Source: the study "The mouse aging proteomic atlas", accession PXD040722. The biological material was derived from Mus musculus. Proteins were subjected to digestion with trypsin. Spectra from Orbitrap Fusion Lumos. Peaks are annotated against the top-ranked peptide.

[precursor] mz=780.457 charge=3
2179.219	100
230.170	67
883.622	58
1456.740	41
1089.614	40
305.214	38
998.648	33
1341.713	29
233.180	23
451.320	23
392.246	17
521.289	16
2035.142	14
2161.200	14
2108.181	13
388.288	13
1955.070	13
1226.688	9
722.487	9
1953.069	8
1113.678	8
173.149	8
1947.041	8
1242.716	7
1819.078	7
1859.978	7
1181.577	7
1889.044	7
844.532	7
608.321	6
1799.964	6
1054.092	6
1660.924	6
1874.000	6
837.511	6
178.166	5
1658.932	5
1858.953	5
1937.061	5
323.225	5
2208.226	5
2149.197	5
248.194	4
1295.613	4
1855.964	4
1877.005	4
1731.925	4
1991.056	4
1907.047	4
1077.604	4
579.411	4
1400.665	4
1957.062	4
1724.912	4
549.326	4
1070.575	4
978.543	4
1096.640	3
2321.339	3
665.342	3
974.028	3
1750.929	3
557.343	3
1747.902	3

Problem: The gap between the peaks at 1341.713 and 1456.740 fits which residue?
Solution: Spacing 115.027 -> aspartate (D), residue mass 115.027.

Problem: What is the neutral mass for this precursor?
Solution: First m/z − 1.00728, then × 3: 2338.349 Da.

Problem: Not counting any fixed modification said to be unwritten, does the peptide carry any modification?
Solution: Yes. Mods: a TMTpro tag on the N-terminus, a TMTpro tag on K5, a TMTpro tag on K9 and a TMTpro tag on K10.

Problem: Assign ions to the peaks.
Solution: y1 451.320, y2 883.622, y3 998.648, y4 1113.678, y4 2+ 557.343, y5 1242.716, y8 1819.078, b1 392.246, b2 521.289, b3 608.321, b4 665.342, b5 2+ 549.326, b6 1226.688, b7 1341.713, b8 1456.740, b9 1889.044, y4-NH3 1096.640, intact tag 305.214

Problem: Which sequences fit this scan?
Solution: (+304.21)-SESGK(+304.21)EDDK(+304.21)K(+304.21) (99%)

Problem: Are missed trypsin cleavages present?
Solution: Missed cleavage count: 2; located after K5 and K9.

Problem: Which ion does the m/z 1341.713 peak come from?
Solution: m/z 1341.713 represents b7, namely the first 7 residues (SESGKED), charge 1+.

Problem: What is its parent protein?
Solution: Translocation protein SEC62 (Sec62, Q8BU14), residues 115 to 124.